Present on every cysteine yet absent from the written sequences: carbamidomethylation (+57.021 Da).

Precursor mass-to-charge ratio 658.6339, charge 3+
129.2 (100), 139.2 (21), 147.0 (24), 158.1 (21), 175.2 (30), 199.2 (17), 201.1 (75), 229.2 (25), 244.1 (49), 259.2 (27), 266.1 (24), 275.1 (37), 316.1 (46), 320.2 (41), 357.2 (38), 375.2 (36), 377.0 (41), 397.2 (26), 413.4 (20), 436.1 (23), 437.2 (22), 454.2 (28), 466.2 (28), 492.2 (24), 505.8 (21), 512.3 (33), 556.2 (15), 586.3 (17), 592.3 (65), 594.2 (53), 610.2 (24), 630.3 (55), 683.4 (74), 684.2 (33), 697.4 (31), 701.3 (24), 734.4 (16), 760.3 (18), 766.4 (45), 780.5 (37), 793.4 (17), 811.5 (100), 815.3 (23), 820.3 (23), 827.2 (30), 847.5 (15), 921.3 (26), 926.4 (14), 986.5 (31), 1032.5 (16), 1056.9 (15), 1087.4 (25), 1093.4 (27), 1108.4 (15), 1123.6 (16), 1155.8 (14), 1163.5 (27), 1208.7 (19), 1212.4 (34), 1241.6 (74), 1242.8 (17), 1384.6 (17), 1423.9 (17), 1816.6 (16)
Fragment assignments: 811.5 [y7] | 1241.6 [y11] | 683.4 [y6] | 244.1 [b2] | 320.2 [y2-H2O] | 512.3 [y4] | 684.2 [y6 isotope] | 175.2 [y1] | 1163.5 [b10] | 701.3 [y12^2] | 815.3 [y14^2] | 820.3 [b7] | 158.1 [y1-NH3] | 1384.6 [y12-NH3] | 793.4 [y7-H2O] | 556.2 [b5-NH3] | 926.4 [y8]
Best candidate: KDTVECSVEDKGNSSYR, probability 99%
Calculated mass: 1972.8796 Da
Error: +0.1 ppm
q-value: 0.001
Protein match: Filamin-A isoform X1 (flna, A0A8M3AYA1)
Neutral mass: 1972.880 Da
Stretches of unproven order: K1-D2, V4-E5, V8-E9, G12-N13, S14-Y16

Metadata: Source organism: Danio rerio. The study characterises extracellular vesicles (exosomes) in zebrafish using CD63-pHluorin as a marker. EVs from cultured zebrafish fibroblasts were profiled first. Then EVs from dissociated 3 dpf embryos expressing CD63-pHluorin in the yolk syncytial layer were enriched by GFP-trap and compared with a background pull-down from non-expressing control embryos. Peptides were produced with trypsin as the protease. MS2 spectra: HCD, acquired on LTQ Orbitrap. The fragment scans are low resolution (about ±0.5 m/z).